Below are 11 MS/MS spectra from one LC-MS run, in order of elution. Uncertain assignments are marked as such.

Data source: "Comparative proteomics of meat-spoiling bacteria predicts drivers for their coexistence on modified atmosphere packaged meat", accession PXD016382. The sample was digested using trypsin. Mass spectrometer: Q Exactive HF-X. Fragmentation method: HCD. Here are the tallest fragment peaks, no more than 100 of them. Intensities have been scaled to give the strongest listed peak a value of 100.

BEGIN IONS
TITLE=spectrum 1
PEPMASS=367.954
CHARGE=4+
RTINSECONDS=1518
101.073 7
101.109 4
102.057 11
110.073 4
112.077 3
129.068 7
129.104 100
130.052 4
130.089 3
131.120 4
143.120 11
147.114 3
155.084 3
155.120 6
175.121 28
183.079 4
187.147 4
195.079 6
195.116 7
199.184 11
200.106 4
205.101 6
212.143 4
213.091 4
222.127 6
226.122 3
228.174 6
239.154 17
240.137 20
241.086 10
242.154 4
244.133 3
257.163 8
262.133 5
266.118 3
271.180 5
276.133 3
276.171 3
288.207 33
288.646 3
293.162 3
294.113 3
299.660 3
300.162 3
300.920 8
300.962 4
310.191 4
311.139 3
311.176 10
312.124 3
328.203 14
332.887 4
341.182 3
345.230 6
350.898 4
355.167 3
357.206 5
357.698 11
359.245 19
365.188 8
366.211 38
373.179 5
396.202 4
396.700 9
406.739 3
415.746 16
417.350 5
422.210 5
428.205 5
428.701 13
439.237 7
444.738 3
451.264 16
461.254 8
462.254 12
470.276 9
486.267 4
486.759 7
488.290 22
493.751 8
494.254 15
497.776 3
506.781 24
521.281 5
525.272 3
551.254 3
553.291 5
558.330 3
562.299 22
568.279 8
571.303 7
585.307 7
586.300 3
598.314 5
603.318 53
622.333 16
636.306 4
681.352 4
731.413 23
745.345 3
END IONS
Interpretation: KQAQ(-nh3)EAVKDEAIR
P(correct): 0.75
Fragment assignments: 101.073 immonium Q, 101.109 a_1, 102.057 immonium E, 155.084 int(AQ(-nh3)-CO), 175.121 y_1, 183.079 int(AQ(-nh3)), 200.106 int(QA), 213.091 int(Q(-nh3)E-CO), 228.174 int(VK), 239.154 b_2-H2O, 240.137 b_2-NH3, 241.086 int(Q(-nh3)E), 244.133 int(KD), 257.163 b_2, 271.180 y_2-NH3, 276.133 b_5-NH3 2+, 288.207 y_2, 294.113 int(AQ(-nh3)E-H2O), 300.162 int(EAV), 310.191 b_3-H2O, 311.139 int(QAQ(-nh3)), 311.176 b_3-NH3, 312.124 int(AQ(-nh3)E), 328.203 b_3, 355.167 int(KDE-H2O), 357.206 y_6-H2O 2+, 357.698 y_6-NH3 2+, 359.245 y_3, 366.211 y_6 2+, 373.179 int(KDE), 406.739 y_7-H2O 2+, 415.746 y_7 2+, 422.210 b_4-NH3, 439.237 b_4, 451.264 y_8 2+, 470.276 y_4-H2O, 488.290 y_4, 506.781 y_9-H2O 2+, 551.254 b_5-NH3, 562.299 y_10-H2O 2+, 568.279 b_5, 571.303 y_10 2+, 585.307 y_5-H2O, 598.314 y_11-NH3 2+, 603.318 y_5, 731.413 y_6

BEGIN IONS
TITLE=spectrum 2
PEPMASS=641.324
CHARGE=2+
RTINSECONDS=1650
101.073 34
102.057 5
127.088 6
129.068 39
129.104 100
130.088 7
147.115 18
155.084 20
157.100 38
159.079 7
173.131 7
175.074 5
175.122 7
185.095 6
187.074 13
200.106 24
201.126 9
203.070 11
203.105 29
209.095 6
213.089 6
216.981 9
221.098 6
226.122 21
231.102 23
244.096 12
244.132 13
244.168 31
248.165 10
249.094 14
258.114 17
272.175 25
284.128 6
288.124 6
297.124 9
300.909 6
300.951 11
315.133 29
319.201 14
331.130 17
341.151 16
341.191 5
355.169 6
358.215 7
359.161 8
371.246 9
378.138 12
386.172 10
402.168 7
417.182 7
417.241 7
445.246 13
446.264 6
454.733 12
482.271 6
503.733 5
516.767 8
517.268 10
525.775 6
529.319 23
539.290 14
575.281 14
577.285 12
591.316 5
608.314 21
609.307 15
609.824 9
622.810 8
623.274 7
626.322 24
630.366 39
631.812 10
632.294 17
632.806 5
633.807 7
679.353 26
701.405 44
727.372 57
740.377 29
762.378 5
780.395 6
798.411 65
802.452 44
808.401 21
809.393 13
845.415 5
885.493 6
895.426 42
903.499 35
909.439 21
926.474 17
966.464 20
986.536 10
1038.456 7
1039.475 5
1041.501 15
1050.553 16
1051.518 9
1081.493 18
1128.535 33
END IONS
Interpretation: TEM(ox)TTATGTVPR at M+1
P(correct): 0.99
Source protein: Penicillin-binding protein 2 (RAK27_06290, A0AAW9K055)
Fragment assignments: 102.057 immonium E, 175.122 y_1, 203.105 a_2, 213.089 b_2-H2O, 231.102 b_2, 272.175 y_2, 371.246 y_3, 378.138 b_3, 516.767 y_10-H2O 2+, 517.268 y_10-H2O 2+ isotope, 525.775 y_10 2+, 529.319 y_5, 630.366 y_6, 631.812 precursor-H2O 2+, 701.405 y_7, 802.452 y_8, 885.493 y_9-H2O, 903.499 y_9, 986.536 y_10-CH4SO

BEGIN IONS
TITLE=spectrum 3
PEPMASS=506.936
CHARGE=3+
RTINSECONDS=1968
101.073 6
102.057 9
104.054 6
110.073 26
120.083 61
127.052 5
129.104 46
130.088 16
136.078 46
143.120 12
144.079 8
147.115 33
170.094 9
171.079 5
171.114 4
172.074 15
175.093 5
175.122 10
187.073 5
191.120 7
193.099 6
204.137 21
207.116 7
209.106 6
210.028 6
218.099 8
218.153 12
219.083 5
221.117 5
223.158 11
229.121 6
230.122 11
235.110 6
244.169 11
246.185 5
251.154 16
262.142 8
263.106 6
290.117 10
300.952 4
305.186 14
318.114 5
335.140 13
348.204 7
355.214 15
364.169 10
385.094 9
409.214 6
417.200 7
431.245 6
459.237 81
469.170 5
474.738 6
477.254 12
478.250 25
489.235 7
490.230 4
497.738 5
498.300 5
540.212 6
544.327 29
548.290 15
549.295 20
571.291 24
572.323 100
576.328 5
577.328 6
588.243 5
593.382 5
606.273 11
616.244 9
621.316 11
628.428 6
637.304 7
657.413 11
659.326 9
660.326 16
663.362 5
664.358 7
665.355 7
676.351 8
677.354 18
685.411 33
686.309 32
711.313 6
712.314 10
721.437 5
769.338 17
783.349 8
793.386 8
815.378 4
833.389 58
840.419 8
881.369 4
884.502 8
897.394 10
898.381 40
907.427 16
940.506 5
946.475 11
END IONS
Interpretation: RSSQLLFDSEHAK at M+1
P(correct): 0.99
Source protein: Alpha-glycerophosphate oxidase (RAK27_15370, A0AAW9JXK7)
Fragment assignments: 101.073 immonium Q, 102.057 immonium E, 110.073 immonium H, 120.083 immonium F, 129.104 y_1-H2O, 130.088 y_1-NH3, 147.115 y_1, 218.153 y_2, 221.117 b_4-H2O 2+, 230.122 b_4 2+, 355.214 y_3, 417.200 y_7 2+, 431.245 a_4, 459.237 b_4, 469.170 int(DSEH), 544.327 a_5, 571.291 y_5, 572.323 b_5, 657.413 a_6, 685.411 b_6, 815.378 y_7-H2O, 833.389 y_7, 946.475 y_8

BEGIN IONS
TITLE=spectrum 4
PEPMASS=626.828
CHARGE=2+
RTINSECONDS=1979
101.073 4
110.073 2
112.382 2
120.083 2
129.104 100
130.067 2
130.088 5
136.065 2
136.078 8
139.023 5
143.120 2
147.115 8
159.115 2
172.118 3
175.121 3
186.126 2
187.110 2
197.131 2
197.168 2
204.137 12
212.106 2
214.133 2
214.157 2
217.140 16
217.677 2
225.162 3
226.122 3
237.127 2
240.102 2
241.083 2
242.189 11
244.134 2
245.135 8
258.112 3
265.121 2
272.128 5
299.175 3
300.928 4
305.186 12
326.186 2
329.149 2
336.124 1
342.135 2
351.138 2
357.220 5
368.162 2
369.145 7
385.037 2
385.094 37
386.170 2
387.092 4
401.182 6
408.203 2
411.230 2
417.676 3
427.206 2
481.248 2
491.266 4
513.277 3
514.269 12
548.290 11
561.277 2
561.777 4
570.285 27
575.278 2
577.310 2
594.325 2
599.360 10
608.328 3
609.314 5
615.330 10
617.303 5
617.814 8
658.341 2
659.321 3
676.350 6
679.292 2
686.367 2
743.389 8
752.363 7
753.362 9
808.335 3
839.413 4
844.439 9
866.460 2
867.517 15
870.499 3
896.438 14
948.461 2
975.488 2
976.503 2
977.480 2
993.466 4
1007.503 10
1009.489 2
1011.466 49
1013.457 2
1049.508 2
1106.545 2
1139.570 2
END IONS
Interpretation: LKN(deam)GYQGWTGK
P(correct): 0.99
Source protein: Rhodanese-like domain-containing protein (RAK27_06245, A0AAW9JP61)
Fragment assignments: 101.073 immonium Q, 129.104 y_1-H2O, 130.088 y_1-NH3, 136.078 immonium Y, 147.115 y_1, 186.126 y_2-H2O, 187.110 y_2-NH3, 204.137 y_2, 225.162 b_2-NH3, 242.189 b_2, 305.186 y_3, 336.124 int(N(deam)GY), 357.220 b_3, 491.266 y_4, 548.290 y_5, 561.277 y_10-H2O 2+, 561.777 y_10-NH3 2+, 570.285 y_10 2+, 577.310 b_5, 658.341 y_6-H2O, 659.321 y_6-NH3, 676.350 y_6, 839.413 y_7, 896.438 y_8, 948.461 b_8, 1011.466 y_9, 1106.545 b_10, 1139.570 y_10

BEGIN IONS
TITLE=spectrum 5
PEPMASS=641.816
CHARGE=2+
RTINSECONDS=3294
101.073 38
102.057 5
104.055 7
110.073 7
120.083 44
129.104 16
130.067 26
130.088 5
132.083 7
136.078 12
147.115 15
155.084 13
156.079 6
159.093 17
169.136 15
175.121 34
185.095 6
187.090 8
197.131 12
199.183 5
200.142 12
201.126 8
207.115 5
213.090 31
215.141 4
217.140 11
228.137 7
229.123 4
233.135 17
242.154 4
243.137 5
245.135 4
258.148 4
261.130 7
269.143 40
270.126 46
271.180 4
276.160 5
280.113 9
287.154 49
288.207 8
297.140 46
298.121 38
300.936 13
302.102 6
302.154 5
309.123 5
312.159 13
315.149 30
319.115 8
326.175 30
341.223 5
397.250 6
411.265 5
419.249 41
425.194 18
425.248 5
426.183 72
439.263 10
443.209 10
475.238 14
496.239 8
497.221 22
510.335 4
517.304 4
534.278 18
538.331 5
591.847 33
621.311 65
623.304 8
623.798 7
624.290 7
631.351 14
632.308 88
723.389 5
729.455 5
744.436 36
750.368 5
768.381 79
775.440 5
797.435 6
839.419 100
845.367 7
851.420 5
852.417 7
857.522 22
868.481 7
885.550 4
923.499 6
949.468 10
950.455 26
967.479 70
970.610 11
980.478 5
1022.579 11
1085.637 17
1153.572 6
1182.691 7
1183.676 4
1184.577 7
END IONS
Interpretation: QWQAFSDMLR at M+1
P(correct): 0.99
Source protein: DUF2207 domain-containing protein (RAK27_04975, A0AAW9JRS7)
Fragment assignments: 101.073 a_1, 104.055 immonium M, 120.083 immonium F, 159.093 immonium W, 175.121 y_1, 217.140 int(ML-CO), 245.135 int(ML), 271.180 y_2-NH3, 287.154 a_2, 288.207 y_2, 297.140 b_2-H2O, 298.121 b_2-NH3, 302.154 y_5-H2O 2+, 315.149 b_2, 419.249 y_3, 425.194 b_3-H2O, 426.183 b_3-NH3, 443.209 b_3, 475.238 y_8-H2O 2+, 496.239 b_4-H2O, 497.221 b_4-NH3, 534.278 y_4, 621.311 y_5, 632.308 precursor-H2O 2+, 750.368 y_6-H2O, 768.381 y_6, 839.419 y_7, 845.367 b_7-H2O, 949.468 y_8-H2O, 950.455 y_8-NH3, 967.479 y_8

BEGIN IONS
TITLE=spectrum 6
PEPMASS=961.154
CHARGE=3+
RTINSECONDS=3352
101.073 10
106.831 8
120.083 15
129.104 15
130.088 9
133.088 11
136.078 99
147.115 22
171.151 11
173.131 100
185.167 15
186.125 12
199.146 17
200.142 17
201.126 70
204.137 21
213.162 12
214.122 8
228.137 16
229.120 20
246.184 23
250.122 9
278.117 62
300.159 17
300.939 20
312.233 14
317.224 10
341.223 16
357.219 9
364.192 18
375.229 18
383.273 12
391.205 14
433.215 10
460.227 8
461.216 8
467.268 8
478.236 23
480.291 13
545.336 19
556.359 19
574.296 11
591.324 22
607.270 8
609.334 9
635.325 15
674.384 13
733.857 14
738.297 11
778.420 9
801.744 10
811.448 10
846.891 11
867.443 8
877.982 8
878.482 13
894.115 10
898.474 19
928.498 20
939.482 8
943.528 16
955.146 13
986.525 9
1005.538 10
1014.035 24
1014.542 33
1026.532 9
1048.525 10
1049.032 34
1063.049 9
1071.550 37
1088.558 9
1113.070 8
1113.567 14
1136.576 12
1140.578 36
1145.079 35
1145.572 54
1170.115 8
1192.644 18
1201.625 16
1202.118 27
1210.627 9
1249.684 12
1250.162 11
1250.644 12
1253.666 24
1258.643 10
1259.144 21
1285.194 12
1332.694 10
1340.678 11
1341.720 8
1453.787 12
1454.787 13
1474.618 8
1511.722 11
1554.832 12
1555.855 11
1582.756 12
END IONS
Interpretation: SIYNLM(ox)DGNTSLTSLINQSHEGIEVK at M+2
P(correct): 0.99
Source protein: Heat-inducible transcription repressor HrcA (hrcA, A0AAW9K404)
Fragment assignments: 101.073 immonium Q, 129.104 y_1-H2O, 130.088 y_1-NH3, 136.078 immonium Y, 147.115 y_1, 173.131 a_2, 201.126 b_2, 246.184 y_2, 300.159 int(EGI), 341.223 int(LIN), 357.219 y_3-H2O, 364.192 b_3, 375.229 y_3, 391.205 int(IYN), 460.227 b_4-H2O, 478.236 b_4, 545.336 y_5, 574.296 b_5-NH3, 591.324 b_5, 674.384 y_6, 811.448 y_7, 877.982 y_16 2+, 878.482 y_16 2+ isotope, 898.474 y_8, 928.498 y_17 2+, 1014.035 y_19 2+, 1014.542 y_19 2+ isotope, 1026.532 y_9, 1071.550 y_20 2+, 1113.070 y_21-CH4SO 2+, 1113.567 y_21-CH4SO 2+ isotope, 1140.578 y_10, 1145.079 y_21 2+, 1145.572 y_21 2+ isotope, 1253.666 y_11, 1258.643 y_23 2+, 1259.144 y_23 2+ isotope, 1453.787 y_13, 1454.787 y_13 isotope, 1554.832 y_14

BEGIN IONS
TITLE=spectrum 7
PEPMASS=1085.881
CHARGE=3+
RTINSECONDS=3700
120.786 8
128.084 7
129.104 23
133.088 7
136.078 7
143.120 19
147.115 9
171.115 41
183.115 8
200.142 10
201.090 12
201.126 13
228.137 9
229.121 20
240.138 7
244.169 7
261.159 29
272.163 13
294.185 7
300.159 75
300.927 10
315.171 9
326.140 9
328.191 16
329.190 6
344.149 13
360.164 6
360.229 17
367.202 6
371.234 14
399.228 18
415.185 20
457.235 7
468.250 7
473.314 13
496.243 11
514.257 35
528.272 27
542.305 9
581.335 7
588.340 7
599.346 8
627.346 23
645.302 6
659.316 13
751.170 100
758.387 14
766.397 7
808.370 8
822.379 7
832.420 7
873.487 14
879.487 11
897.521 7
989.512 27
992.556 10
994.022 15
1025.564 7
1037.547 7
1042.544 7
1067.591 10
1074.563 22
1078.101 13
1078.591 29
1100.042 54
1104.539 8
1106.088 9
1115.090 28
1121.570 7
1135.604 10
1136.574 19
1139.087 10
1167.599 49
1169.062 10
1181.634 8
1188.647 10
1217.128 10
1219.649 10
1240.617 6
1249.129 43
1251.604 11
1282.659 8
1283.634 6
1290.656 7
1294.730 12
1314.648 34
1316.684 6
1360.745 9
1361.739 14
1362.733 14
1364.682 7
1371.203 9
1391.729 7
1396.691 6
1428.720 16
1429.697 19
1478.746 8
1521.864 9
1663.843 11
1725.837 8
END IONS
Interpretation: VAEVDIMYGEGISQVGELLDM(ox)GSEKDIVNK at M+1
P(correct): 0.99
Source protein: Protein RecA (recA, A0AAW9K4X1)
Fragment assignments: 129.104 y_1-H2O, 136.078 immonium Y, 143.120 a_2, 147.115 y_1, 171.115 b_2, 261.159 y_2, 272.163 a_3, 300.159 b_3, 315.171 int(SQV), 326.140 int(EVD-H2O), 328.191 int(VDI), 344.149 int(EVD), 360.164 int(DIM), 360.229 y_3, 371.234 a_4, 399.228 b_4, 415.185 int(AEVD), 457.235 int(EVDI), 473.314 y_4, 496.243 b_5-H2O, 514.257 b_5, 588.340 y_5, 599.346 a_6, 627.346 b_6, 758.387 b_7, 832.420 y_15 2+, 989.512 y_18 2+, 1037.547 y_19-NH3 2+, 1074.563 y_20 2+, 1136.574 y_10, 1139.087 y_21 2+, 1167.599 y_22 2+, 1217.128 y_23-CH4SO 2+, 1240.617 y_23-NH3 2+, 1249.129 y_23 2+, 1251.604 y_11, 1314.648 y_24 2+, 1364.682 y_12, 1371.203 y_25 2+, 1428.720 y_26 2+, 1663.843 y_15

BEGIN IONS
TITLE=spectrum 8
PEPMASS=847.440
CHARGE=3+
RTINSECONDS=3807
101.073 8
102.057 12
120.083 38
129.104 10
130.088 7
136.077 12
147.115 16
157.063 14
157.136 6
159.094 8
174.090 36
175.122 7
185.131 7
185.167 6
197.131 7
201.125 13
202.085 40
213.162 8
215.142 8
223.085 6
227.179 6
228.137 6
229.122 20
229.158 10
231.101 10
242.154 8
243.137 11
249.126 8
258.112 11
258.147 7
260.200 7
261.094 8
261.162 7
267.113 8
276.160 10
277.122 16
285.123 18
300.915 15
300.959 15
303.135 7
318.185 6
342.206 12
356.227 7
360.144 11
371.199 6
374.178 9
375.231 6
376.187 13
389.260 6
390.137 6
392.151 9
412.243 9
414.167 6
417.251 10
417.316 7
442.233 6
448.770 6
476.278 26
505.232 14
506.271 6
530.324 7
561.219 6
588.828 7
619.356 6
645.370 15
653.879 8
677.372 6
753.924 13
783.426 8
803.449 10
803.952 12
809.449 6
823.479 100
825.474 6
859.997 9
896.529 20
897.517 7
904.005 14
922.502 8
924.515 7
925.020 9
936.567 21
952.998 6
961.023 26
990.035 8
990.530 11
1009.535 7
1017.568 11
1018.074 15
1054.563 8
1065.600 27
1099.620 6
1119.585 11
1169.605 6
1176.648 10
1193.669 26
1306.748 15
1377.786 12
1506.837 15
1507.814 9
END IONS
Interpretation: NSTEEMELVEALQEIPHITVEK at M+1
P(correct): 0.99
Source protein: MgtC/SapB family protein (RAK27_15490, A0AAW9JWP9)
Fragment assignments: 101.073 immonium Q, 102.057 immonium E, 129.104 y_1-H2O, 130.088 y_1-NH3, 147.115 y_1, 157.136 int(AL-CO), 174.090 a_2, 185.131 int(AL), 185.167 int(LV-CO), 197.131 int(IT-H2O), 201.125 int(TV), 202.085 b_2, 213.162 int(LV), 215.142 int(IT), 229.122 int(VE), 231.101 int(TE), 242.154 int(LQ), 243.137 int(EL), 258.112 int(QE), 258.147 y_2-H2O, 261.094 int(EM), 276.160 y_2, 285.123 b_3-H2O, 303.135 b_3, 342.206 int(ELV), 360.144 int(TEE), 371.199 int(LQE), 374.178 int(MEL), 375.231 y_3, 390.137 int(EEM), 412.243 y_7 2+, 414.167 b_4-H2O, 442.233 int(EALQ), 476.278 y_4, 561.219 b_5, 588.828 y_10-NH3 2+, 645.370 y_11-NH3 2+, 653.879 y_11 2+, 677.372 int(PHITVE), 753.924 y_13 2+, 803.449 y_14 2+, 803.952 y_14 2+ isotope, 823.479 y_7, 859.997 y_15 2+, 924.515 y_16 2+, 925.020 y_16 2+ isotope, 936.567 y_8, 990.035 y_17 2+, 990.530 y_17 2+ isotope, 1054.563 y_18 2+, 1065.600 y_9, 1169.605 y_20 2+, 1176.648 y_10-NH3, 1193.669 y_10, 1306.748 y_11, 1377.786 y_12, 1506.837 y_13

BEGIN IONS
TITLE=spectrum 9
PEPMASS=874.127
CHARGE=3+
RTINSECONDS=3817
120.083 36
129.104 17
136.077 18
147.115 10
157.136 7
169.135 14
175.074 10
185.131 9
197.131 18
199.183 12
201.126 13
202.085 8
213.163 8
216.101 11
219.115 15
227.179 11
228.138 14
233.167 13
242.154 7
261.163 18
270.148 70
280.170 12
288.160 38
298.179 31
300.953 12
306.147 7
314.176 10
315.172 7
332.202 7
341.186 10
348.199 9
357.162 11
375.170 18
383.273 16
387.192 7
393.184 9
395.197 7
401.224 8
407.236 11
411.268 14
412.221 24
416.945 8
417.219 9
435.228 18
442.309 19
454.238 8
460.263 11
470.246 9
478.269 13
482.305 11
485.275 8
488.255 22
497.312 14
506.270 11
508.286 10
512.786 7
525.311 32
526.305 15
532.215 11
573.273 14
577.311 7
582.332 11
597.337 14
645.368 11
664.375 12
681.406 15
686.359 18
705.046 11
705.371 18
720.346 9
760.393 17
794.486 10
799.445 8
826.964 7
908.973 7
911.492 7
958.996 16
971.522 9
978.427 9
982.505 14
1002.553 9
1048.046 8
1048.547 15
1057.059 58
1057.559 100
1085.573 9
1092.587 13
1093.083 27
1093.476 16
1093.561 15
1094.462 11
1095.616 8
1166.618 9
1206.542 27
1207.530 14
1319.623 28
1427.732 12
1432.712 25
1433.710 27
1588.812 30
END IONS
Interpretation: SSIFAPVTNIGVIIIDEEHEGSYK at M+2
P(correct): 0.90
Alternative assignments: SSIFAPVTN(deam)IGVIIIDEEHEGSYK at M+1 (0.10)
The extra dalton could be deamidation or an isotope peak.
Source protein: Replication restart protein PriA (priA, A0AAW9K0J3)
Fragment assignments (first sequence): 120.083 immonium F, 129.104 y_1-H2O, 136.077 immonium Y, 147.115 y_1, 175.074 b_2, 270.148 b_3-H2O, 280.170 int(PVT-H2O), 288.160 b_3, 298.179 int(PVT), 315.172 int(VTN), 332.202 int(IFA), 348.199 int(SIF), 383.273 int(IGVI), 407.236 a_4, 412.221 int(PVTN), 417.219 b_4-H2O, 435.228 b_4, 454.238 y_4, 488.255 b_5-H2O, 506.270 b_5, 525.311 int(PVTNI), 582.332 int(PVTNIG), 720.346 y_6, 958.996 y_17 2+, 978.427 y_8, 1048.046 y_19-H2O 2+, 1048.547 y_19-NH3 2+, 1057.059 y_19 2+, 1057.559 y_19 2+ isotope, 1092.587 y_20 2+, 1093.083 y_20 2+ isotope, 1093.476 y_9, 1206.542 y_10, 1319.623 y_11, 1432.712 y_12, 1433.710 y_12 isotope, 1588.812 y_14

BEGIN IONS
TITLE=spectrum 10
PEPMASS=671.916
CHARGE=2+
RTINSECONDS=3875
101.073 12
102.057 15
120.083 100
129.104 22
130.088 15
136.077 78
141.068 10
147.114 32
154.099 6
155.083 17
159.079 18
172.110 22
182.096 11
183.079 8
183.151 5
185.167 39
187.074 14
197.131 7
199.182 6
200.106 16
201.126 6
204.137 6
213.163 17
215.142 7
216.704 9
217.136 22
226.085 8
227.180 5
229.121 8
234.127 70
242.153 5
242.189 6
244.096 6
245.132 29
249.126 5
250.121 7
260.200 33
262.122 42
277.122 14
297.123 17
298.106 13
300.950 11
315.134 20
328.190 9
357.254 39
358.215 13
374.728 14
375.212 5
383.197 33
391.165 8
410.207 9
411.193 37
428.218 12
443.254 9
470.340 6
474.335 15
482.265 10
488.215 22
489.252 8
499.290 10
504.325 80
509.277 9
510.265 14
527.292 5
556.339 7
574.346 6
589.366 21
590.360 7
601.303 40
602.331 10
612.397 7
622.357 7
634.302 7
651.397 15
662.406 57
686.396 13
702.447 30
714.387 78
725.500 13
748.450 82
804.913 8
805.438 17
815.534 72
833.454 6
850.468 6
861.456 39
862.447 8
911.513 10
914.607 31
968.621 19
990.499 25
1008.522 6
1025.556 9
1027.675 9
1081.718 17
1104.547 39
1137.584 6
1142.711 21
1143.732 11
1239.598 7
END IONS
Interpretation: QADLVLLDTLLK at M+1
P(correct): 0.99
Source protein: Amidohydrolase family protein (RAK27_17035, A0AAW9K3I4)
Fragment assignments: 101.073 a_1, 129.104 y_1-H2O, 130.088 y_1-NH3, 147.114 y_1, 172.110 a_2, 182.096 b_2-H2O, 183.079 b_2-NH3, 200.106 b_2, 242.189 y_2-H2O, 260.200 y_2, 297.123 b_3-H2O, 298.106 b_3-NH3, 315.134 b_3, 328.190 int(DLV), 410.207 b_4-H2O, 411.193 b_4-NH3, 428.218 b_4, 443.254 int(LLDT), 474.335 y_4, 499.290 a_5, 509.277 b_5-H2O, 510.265 b_5-NH3, 527.292 b_5, 589.366 y_5, 622.357 b_6-H2O, 662.406 precursor-H2O 2+, 702.447 y_6, 815.534 y_7, 850.468 b_8-H2O, 914.607 y_8, 1027.675 y_9, 1142.711 y_10

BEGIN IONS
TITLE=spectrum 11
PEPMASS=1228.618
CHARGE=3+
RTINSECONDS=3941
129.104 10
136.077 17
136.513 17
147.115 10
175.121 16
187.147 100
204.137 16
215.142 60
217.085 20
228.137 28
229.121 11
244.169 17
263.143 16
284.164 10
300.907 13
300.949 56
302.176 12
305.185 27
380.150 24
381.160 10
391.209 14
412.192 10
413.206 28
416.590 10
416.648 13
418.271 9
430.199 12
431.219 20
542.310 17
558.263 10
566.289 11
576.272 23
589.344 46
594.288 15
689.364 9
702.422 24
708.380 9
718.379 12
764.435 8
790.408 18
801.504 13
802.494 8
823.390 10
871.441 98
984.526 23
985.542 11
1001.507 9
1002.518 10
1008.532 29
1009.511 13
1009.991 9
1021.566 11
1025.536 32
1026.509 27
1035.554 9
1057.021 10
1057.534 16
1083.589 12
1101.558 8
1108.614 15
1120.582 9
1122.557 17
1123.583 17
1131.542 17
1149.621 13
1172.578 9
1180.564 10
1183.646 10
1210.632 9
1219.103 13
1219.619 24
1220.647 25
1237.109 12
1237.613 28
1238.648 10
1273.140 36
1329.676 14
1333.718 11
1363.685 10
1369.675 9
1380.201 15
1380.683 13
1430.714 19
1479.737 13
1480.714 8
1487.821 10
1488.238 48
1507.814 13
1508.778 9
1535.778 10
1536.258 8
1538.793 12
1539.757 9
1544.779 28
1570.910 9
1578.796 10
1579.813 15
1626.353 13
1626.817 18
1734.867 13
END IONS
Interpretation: TLSEYLDTTLAIVDQHVDEN(deam)GEESGYVIGNITGK at M+2
P(correct): 0.90
Source protein: Putative ribose-phosphate pyrophosphokinase (prs, A0AAW9K5U8)
Fragment assignments: 129.104 y_1-H2O, 136.077 immonium Y, 147.115 y_1, 187.147 a_2, 204.137 y_2, 215.142 b_2, 284.164 b_3-H2O, 302.176 b_3, 305.185 y_3, 380.150 int(SEY), 413.206 b_4-H2O, 418.271 y_4, 431.219 b_4, 566.289 a_5, 576.272 b_5-H2O, 589.344 y_6, 594.288 b_5, 689.364 b_6-H2O, 702.422 y_7, 801.504 y_8, 1009.991 y_19 2+, 1021.566 y_10, 1108.614 y_11, 1131.542 y_21 2+, 1220.647 y_12-NH3, 1237.613 y_23 2+, 1273.140 y_24 2+, 1329.676 y_25 2+, 1380.201 y_26 2+, 1430.714 y_27 2+, 1479.737 y_28-NH3 2+, 1488.238 y_28 2+, 1507.814 a_14, 1535.778 b_14, 1536.258 y_29-NH3 2+, 1544.779 y_29 2+